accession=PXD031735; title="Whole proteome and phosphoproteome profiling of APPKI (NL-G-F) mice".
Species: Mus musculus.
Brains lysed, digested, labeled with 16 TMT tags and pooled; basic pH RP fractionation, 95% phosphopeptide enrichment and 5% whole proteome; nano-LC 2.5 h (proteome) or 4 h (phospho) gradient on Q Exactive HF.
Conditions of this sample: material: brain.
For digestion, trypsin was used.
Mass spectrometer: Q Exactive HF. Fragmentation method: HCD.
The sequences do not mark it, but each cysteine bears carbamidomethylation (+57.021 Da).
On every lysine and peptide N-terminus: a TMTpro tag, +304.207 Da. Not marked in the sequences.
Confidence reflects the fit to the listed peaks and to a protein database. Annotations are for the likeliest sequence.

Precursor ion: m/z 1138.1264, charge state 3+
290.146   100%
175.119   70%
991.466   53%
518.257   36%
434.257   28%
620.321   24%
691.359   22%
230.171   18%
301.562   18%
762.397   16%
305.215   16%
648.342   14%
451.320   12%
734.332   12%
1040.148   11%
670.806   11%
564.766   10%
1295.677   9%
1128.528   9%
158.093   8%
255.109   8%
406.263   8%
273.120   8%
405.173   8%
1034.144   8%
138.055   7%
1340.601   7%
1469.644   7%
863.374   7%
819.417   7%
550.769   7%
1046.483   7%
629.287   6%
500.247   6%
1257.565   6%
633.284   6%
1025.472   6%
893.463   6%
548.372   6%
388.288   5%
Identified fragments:
- 158.093: y(1)-17
- 175.119: y(1)
- 273.120: y(2)-17
- 290.146: y(2)
- 305.215: tag ion
- 405.173: y(3)
- 406.263: a(1)
- 434.257: b(1)
- 500.247: y(4)-18
- 518.257: y(4)
- 564.766: b(9)^2+
- 620.321: b(3)
- 629.287: b(10)^2+
- 633.284: y(5)
- 648.342: y(8)^2+
- 670.806: b(11)-98^2+
- 691.359: b(4)
- 734.332: y(6)
- 762.397: b(5)
- 819.417: b(6)
- 863.374: y(7)
- 991.466: b(8)
- 1128.528: b(9)
- 1257.565: b(10)
- 1295.677: y(8)
- 1340.601: b(11)-98
- 1469.644: b(12)-98
Matches:
* EGEAAGGDHET[+79.9663]ES[+79.9663]T[+79.9663]SDKETDIDDR	35%
* EGEAAGGDHET[+79.9663]ES[+79.9663]TS[+79.9663]DKETDIDDR	35%
* EGEAAGGDHET[+79.9663]EST[+79.9663]S[+79.9663]DKETDIDDR	20%
* EGEAAGGDHETES[+79.9663]T[+79.9663]S[+79.9663]DKETDIDDR	10%
Too few site-determining ions to place the modification firmly.
Species: Mus musculus